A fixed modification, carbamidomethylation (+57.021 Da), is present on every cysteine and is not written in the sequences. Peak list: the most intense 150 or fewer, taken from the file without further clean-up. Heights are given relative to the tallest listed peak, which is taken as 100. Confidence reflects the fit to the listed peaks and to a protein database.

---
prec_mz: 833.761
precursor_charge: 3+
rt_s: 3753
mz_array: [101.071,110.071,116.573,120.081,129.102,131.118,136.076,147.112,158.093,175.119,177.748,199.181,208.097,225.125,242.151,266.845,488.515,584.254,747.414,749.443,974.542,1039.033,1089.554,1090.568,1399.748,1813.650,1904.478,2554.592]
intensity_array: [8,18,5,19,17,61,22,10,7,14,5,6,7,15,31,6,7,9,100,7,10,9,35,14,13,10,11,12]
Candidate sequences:
* LQTGGTDNHLM[Oxidation]LIDVQPFGLTGR	90%
Modifications: oxidation on M11
Matched intensity: 55%
Protein match: Serine hydroxymethyltransferase (glyA, A0A0B7GS79)
Position in protein: 364-386
Stretches of unproven order: L1-Q2, T3-I13, V15-Q16, P17-T21
Peak identities:
101.071 immonium Q
110.071 immonium H
116.573 y2(2+)
120.081 immonium F
158.093 y1-NH3
175.119 y1
225.125 b2-NH3
242.151 b2
584.254 b11-NH3(2+)
747.414 y7
974.542 y9
1089.554 y10

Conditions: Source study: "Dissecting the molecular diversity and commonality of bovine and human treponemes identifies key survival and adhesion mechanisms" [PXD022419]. Experimental condition: material: cell pellet. Protease: trypsin. For these measurements the instrument was Q Exactive.